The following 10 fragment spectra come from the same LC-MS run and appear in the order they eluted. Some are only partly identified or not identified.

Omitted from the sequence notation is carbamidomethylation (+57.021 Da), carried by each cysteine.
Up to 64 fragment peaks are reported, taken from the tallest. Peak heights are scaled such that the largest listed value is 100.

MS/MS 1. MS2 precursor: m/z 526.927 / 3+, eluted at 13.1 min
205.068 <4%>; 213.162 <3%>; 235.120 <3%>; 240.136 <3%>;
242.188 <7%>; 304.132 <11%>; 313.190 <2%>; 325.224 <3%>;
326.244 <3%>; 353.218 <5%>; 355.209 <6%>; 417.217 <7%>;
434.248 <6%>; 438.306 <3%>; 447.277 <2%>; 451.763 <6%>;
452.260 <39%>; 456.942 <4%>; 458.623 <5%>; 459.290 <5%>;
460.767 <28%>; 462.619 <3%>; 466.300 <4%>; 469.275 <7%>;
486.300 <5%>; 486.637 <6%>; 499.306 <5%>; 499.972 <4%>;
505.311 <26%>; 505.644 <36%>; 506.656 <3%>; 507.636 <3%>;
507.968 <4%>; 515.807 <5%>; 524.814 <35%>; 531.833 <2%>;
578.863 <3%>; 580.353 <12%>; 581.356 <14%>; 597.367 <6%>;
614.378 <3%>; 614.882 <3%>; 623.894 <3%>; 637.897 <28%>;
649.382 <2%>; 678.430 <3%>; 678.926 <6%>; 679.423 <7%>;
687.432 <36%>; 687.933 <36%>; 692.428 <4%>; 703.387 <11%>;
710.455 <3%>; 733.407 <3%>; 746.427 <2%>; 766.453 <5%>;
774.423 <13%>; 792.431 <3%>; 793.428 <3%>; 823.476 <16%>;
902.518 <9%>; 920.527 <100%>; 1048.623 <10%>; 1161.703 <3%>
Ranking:
1) THTASNSFSEIKEK - weak
Observed mass: 1577.759 Da
Interpreted peaks:
205.068 <4%> [unassigned]; 213.162 <3%> [unassigned]; 235.120 <3%> [unassigned]; 240.136 <3%> [unassigned];
242.188 <7%> [unassigned]; 304.132 <11%> [unassigned]; 313.190 <2%> [unassigned]; 325.224 <3%> [unassigned];
326.244 <3%> [unassigned]; 353.218 <5%> [unassigned]; 355.209 <6%> [unassigned]; 417.217 <7%> [unassigned];
434.248 <6%> [unassigned]; 438.306 <3%> [unassigned]; 447.277 <2%> [unassigned]; 451.763 <6%> [unassigned];
452.260 <39%> [unassigned]; 456.942 <4%> [unassigned]; 458.623 <5%> [unassigned]; 459.290 <5%> [unassigned];
460.767 <28%> [unassigned]; 462.619 <3%> [unassigned]; 466.300 <4%> [unassigned]; 469.275 <7%> [unassigned];
486.300 <5%> [unassigned]; 486.637 <6%> [unassigned]; 499.306 <5%> [unassigned]; 499.972 <4%> [unassigned];
505.311 <26%> [unassigned]; 505.644 <36%> [unassigned]; 506.656 <3%> [unassigned]; 507.636 <3%> [unassigned];
507.968 <4%> [unassigned]; 515.807 <5%> [unassigned]; 524.814 <35%> [unassigned]; 531.833 <2%> [unassigned];
578.863 <3%> [unassigned]; 580.353 <12%> [unassigned]; 581.356 <14%> [unassigned]; 597.367 <6%> [unassigned];
614.378 <3%> [unassigned]; 614.882 <3%> [unassigned]; 623.894 <3%> [unassigned]; 637.897 <28%> [unassigned];
649.382 <2%> [unassigned]; 678.430 <3%> [unassigned]; 678.926 <6%> [unassigned]; 679.423 <7%> [unassigned];
687.432 <36%> [unassigned]; 687.933 <36%> [unassigned]; 692.428 <4%> [unassigned]; 703.387 <11%> [unassigned];
710.455 <3%> [unassigned]; 733.407 <3%> [y6]; 746.427 <2%> [unassigned]; 766.453 <5%> [unassigned];
774.423 <13%> [unassigned]; 792.431 <3%> [unassigned]; 793.428 <3%> [unassigned]; 823.476 <16%> [unassigned];
902.518 <9%> [unassigned]; 920.527 <100%> [unassigned]; 1048.623 <10%> [unassigned]; 1161.703 <3%> [unassigned]
Likely co-fragmented peptide: GM[Oxidation]VIIKPGSVKPHAK/3 at m/z 526.64, with b3 304.132, y3 355.209, b4 417.217, y4 452.260, y5 580.353, y6 679.423, y7 766.453, y8 823.476, y9 920.527, y10 1048.623, y11 1161.703

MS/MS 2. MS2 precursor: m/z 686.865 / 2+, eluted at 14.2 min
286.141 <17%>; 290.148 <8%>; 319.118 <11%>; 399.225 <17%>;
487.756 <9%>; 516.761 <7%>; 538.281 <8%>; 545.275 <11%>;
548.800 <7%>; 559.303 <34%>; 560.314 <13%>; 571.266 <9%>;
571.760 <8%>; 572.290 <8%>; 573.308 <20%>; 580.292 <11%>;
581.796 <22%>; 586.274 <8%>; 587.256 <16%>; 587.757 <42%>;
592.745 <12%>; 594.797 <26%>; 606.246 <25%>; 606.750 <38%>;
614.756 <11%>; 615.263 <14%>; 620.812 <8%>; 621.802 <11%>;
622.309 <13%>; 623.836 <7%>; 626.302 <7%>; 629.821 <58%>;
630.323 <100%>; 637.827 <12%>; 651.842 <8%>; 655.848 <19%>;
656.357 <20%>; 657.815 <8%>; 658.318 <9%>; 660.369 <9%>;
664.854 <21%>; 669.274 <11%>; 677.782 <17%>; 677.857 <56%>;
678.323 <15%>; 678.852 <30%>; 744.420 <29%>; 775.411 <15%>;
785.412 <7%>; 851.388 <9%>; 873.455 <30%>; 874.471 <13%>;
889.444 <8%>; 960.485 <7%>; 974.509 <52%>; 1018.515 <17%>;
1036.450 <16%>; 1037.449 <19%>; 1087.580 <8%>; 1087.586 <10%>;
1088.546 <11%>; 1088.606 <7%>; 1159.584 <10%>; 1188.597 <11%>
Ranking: unknown
Observed mass: 1371.715 Da

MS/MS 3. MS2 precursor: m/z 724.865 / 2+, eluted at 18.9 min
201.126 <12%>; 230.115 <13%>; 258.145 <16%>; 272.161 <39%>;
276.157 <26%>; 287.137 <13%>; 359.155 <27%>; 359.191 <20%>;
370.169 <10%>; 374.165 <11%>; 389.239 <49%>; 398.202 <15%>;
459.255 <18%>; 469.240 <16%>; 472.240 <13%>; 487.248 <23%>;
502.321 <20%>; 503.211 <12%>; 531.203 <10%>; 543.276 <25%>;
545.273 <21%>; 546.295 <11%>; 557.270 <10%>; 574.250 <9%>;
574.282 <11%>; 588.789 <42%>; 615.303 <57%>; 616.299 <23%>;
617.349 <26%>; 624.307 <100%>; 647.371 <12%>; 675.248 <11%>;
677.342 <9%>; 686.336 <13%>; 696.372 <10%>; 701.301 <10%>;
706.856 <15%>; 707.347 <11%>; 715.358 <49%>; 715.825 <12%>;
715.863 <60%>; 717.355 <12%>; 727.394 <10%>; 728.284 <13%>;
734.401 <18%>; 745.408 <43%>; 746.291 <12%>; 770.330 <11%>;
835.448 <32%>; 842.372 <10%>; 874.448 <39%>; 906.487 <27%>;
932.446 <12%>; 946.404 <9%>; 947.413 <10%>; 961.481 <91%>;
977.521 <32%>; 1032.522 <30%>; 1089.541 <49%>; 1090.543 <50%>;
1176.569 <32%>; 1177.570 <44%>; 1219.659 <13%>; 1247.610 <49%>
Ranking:
1) TVASGASEQDIIEK isolated at M+1 - strong
Elemental formula: C60H102N16O25
Explained intensity: 71%
Observed mass: 1447.715 Da (M+1 peak)
Interpreted peaks:
201.126 <12%> [b2]; 230.115 <13%> [unassigned]; 258.145 <16%> [y2-H2O]; 272.161 <39%> [b3];
276.157 <26%> [y2]; 287.137 <13%> [internal-ASGA]; 359.155 <27%> [unassigned]; 359.191 <20%> [b4];
370.169 <10%> [unassigned]; 374.165 <11%> [unassigned]; 389.239 <49%> [y3]; 398.202 <15%> [b5-H2O];
459.255 <18%> [a6]; 469.240 <16%> [b6-H2O]; 472.240 <13%> [y8-H2O++]; 487.248 <23%> [b6];
502.321 <20%> [y4]; 503.211 <12%> [unassigned]; 531.203 <10%> [unassigned]; 543.276 <25%> [unassigned];
545.273 <21%> [y10++]; 546.295 <11%> [unassigned]; 557.270 <10%> [unassigned]; 574.250 <9%> [unassigned];
574.282 <11%> [b7]; 588.789 <42%> [y11++]; 615.303 <57%> [y12-H2O++]; 616.299 <23%> [unassigned];
617.349 <26%> [y5]; 624.307 <100%> [y12++]; 647.371 <12%> [unassigned]; 675.248 <11%> [unassigned];
677.342 <9%> [unassigned]; 686.336 <13%> [unassigned]; 696.372 <10%> [unassigned]; 701.301 <10%> [unassigned];
706.856 <15%> [unassigned]; 707.347 <11%> [unassigned]; 715.358 <49%> [prec-H2O++]; 715.825 <12%> [unassigned];
715.863 <60%> [prec-H2O++ M+1]; 717.355 <12%> [unassigned]; 727.394 <10%> [y6-H2O]; 728.284 <13%> [unassigned];
734.401 <18%> [unassigned]; 745.408 <43%> [y6]; 746.291 <12%> [unassigned]; 770.330 <11%> [unassigned];
835.448 <32%> [unassigned]; 842.372 <10%> [unassigned]; 874.448 <39%> [y7]; 906.487 <27%> [unassigned];
932.446 <12%> [unassigned]; 946.404 <9%> [b10]; 947.413 <10%> [b10 M+1]; 961.481 <91%> [y8];
977.521 <32%> [unassigned]; 1032.522 <30%> [y9]; 1089.541 <49%> [y10]; 1090.543 <50%> [y10 M+1];
1176.569 <32%> [y11]; 1177.570 <44%> [y11 M+1]; 1219.659 <13%> [unassigned]; 1247.610 <49%> [y12]

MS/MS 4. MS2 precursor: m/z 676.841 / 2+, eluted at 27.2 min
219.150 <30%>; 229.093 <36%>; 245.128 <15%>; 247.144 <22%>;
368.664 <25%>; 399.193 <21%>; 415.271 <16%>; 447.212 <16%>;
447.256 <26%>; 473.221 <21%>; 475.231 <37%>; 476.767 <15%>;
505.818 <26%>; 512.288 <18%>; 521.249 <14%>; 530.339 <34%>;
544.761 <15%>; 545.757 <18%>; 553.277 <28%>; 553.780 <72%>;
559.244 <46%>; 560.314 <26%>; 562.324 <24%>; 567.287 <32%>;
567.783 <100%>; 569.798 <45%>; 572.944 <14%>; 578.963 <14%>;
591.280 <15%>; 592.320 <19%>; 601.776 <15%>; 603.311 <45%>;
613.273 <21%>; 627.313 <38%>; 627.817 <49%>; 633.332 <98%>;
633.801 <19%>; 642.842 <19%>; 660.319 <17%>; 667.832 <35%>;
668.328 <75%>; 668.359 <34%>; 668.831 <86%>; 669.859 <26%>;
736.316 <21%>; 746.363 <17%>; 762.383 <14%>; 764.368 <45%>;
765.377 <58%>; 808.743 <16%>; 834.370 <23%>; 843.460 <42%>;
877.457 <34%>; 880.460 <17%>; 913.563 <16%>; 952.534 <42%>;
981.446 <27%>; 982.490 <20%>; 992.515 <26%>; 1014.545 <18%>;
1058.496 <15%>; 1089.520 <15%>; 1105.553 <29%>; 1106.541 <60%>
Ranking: unidentified
Observed mass: 1351.667 Da
A peptide near this m/z would explain some peaks: FVNNLMWDGKK/2 at m/z 676.34, with b2 247.144, y4 447.256, b4 475.231, y5 633.332, y7 877.457, y9 1105.553

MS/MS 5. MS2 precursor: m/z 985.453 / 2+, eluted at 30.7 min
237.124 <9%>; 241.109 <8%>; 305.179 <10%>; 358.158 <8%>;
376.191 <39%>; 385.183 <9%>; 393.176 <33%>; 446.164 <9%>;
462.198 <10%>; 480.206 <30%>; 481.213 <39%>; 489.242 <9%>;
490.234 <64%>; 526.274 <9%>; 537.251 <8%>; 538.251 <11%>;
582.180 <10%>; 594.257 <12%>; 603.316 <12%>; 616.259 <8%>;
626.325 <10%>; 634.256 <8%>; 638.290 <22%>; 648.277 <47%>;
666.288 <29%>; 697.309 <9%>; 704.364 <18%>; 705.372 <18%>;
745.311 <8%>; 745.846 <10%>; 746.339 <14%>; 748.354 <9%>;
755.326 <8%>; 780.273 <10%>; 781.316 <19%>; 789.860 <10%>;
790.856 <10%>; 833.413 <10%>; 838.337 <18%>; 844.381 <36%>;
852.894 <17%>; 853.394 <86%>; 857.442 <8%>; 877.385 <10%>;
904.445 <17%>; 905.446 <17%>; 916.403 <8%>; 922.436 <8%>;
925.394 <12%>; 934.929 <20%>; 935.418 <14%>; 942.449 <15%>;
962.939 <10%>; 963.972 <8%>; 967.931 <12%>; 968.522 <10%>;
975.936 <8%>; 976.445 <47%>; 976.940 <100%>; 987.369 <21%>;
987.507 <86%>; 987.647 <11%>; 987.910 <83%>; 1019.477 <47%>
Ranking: unidentified
Observed mass: 1968.891 Da

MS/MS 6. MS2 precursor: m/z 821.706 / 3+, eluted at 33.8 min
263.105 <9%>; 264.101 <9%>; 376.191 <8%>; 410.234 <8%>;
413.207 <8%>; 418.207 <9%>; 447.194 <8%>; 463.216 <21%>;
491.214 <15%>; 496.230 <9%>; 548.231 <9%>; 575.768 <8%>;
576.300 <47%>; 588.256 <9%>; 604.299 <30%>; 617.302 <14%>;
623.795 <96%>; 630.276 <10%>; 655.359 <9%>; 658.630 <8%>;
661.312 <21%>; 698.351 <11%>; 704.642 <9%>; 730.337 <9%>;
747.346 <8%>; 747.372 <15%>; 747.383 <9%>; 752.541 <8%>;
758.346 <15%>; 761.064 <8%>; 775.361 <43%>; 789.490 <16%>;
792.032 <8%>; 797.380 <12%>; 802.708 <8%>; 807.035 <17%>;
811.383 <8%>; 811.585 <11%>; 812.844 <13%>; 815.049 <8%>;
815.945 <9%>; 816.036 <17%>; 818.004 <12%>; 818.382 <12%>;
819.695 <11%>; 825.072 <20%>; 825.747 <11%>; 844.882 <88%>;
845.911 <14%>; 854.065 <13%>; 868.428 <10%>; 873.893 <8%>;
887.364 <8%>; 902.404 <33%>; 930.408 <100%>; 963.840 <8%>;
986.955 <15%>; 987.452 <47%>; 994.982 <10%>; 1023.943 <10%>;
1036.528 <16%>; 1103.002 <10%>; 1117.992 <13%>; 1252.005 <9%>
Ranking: unidentified
Observed mass: 2462.096 Da

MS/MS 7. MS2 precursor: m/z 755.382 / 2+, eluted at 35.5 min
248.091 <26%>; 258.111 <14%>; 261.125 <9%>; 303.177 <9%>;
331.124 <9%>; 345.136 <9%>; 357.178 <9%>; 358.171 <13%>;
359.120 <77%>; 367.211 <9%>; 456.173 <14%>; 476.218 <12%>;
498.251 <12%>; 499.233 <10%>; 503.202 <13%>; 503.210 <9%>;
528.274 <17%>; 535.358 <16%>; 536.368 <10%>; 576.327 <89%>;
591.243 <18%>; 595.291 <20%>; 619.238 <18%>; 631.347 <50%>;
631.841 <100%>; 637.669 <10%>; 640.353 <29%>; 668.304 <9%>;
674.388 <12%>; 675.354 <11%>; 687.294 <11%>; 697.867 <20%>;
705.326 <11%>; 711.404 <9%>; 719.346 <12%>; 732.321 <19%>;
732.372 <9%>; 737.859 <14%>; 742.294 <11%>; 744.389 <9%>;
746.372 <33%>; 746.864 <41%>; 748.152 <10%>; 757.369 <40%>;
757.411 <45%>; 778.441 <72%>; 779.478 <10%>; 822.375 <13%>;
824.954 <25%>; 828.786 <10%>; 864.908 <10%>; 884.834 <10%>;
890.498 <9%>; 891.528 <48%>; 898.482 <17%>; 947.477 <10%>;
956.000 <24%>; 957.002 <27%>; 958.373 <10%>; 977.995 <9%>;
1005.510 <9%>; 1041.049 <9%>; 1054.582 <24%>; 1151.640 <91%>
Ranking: no confident match
Observed mass: 1508.749 Da

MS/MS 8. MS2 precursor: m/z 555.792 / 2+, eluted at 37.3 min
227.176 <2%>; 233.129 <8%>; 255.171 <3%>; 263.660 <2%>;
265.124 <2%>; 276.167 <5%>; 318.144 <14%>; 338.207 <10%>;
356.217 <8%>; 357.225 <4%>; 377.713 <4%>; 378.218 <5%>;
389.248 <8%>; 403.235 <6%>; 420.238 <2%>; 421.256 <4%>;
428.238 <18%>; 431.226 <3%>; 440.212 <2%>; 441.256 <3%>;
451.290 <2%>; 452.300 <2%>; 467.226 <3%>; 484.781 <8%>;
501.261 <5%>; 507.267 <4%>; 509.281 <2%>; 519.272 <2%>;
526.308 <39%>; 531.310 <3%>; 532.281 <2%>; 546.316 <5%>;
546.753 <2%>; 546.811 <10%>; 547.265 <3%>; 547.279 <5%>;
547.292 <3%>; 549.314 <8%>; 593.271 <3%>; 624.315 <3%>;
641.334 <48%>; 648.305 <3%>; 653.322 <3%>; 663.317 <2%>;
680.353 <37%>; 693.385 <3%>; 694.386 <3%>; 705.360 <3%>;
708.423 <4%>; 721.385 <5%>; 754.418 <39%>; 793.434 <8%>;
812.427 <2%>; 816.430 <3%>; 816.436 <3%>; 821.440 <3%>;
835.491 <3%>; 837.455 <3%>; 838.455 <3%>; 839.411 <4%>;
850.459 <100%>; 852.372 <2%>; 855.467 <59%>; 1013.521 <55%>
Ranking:
1) PYGIMQFVR - strong
Elemental formula: C52H79N13O12S
Explained intensity: 41%
Observed mass: 1109.569 Da
Interpreted peaks:
227.176 <2%> [unassigned]; 233.129 <8%> [a2]; 255.171 <3%> [unassigned]; 263.660 <2%> [unassigned];
265.124 <2%> [unassigned]; 276.167 <5%> [unassigned]; 318.144 <14%> [b3]; 338.207 <10%> [unassigned];
356.217 <8%> [unassigned]; 357.225 <4%> [unassigned]; 377.713 <4%> [unassigned]; 378.218 <5%> [unassigned];
389.248 <8%> [unassigned]; 403.235 <6%> [a4]; 420.238 <2%> [unassigned]; 421.256 <4%> [y3];
428.238 <18%> [unassigned]; 431.226 <3%> [b4]; 440.212 <2%> [unassigned]; 441.256 <3%> [unassigned];
451.290 <2%> [unassigned]; 452.300 <2%> [unassigned]; 467.226 <3%> [unassigned]; 484.781 <8%> [unassigned];
501.261 <5%> [unassigned]; 507.267 <4%> [y8++]; 509.281 <2%> [unassigned]; 519.272 <2%> [unassigned];
526.308 <39%> [unassigned]; 531.310 <3%> [unassigned]; 532.281 <2%> [y4-NH3]; 546.316 <5%> [unassigned];
546.753 <2%> [unassigned]; 546.811 <10%> [unassigned]; 547.265 <3%> [unassigned]; 547.279 <5%> [prec-NH3++];
547.292 <3%> [unassigned]; 549.314 <8%> [y4]; 593.271 <3%> [unassigned]; 624.315 <3%> [unassigned];
641.334 <48%> [unassigned]; 648.305 <3%> [unassigned]; 653.322 <3%> [unassigned]; 663.317 <2%> [y5-NH3];
680.353 <37%> [y5]; 693.385 <3%> [unassigned]; 694.386 <3%> [unassigned]; 705.360 <3%> [unassigned];
708.423 <4%> [unassigned]; 721.385 <5%> [unassigned]; 754.418 <39%> [unassigned]; 793.434 <8%> [y6];
812.427 <2%> [unassigned]; 816.430 <3%> [unassigned]; 816.436 <3%> [unassigned]; 821.440 <3%> [unassigned];
835.491 <3%> [unassigned]; 837.455 <3%> [unassigned]; 838.455 <3%> [unassigned]; 839.411 <4%> [unassigned];
850.459 <100%> [y7]; 852.372 <2%> [unassigned]; 855.467 <59%> [unassigned]; 1013.521 <55%> [y8]

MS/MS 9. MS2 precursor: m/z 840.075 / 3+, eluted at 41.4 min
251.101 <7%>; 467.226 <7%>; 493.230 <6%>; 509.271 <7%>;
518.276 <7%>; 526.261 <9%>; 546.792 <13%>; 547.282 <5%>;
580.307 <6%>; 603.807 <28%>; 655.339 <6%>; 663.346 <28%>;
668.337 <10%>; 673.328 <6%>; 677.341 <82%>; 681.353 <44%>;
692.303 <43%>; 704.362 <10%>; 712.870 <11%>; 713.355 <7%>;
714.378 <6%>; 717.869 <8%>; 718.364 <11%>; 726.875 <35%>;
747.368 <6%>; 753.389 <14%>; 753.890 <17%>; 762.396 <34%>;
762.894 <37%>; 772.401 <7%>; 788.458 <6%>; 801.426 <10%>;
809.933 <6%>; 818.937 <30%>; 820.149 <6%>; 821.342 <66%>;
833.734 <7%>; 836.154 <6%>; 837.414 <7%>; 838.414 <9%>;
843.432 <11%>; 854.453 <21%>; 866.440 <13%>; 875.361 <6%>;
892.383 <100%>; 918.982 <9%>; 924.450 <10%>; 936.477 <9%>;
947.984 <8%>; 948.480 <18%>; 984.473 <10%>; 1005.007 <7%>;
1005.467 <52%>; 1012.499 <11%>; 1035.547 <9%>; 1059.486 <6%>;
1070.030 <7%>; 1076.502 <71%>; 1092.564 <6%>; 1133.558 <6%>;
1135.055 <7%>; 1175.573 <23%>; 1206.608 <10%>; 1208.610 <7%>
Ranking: no peptide assigned
Observed mass: 2517.203 Da

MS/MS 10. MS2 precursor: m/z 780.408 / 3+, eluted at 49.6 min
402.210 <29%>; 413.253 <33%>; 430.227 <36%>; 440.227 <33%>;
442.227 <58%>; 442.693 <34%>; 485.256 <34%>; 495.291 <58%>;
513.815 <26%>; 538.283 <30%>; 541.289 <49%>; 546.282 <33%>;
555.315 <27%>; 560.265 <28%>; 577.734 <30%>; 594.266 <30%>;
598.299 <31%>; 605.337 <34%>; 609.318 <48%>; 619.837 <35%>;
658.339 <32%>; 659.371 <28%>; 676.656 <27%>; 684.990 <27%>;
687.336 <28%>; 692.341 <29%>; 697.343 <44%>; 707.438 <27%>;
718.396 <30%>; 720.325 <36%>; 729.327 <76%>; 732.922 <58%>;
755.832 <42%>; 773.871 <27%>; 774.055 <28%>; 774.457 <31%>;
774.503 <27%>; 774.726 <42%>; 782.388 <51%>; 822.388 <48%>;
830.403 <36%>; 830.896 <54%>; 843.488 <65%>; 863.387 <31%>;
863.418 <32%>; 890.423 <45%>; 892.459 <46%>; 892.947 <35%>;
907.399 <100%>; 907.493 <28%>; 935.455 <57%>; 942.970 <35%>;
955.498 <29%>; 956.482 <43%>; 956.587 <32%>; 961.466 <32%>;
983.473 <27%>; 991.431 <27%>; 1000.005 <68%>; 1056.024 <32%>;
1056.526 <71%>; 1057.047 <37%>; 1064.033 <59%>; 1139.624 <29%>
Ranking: no peptide assigned
Observed mass: 2338.202 Da

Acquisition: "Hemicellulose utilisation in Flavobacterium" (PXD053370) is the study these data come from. Organism: Flavobacterium sp. F52. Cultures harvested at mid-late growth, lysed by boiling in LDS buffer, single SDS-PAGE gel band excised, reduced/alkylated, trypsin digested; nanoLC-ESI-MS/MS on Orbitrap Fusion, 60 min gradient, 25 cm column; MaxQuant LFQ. Recorded for this sample: strain: DSM2064 (UW101); material: whole cells; medium: minimal A medium with xyloglucan. The protein sample was treated with trypsin for digestion. Tandem mass spectra were obtained on Orbitrap Fusion.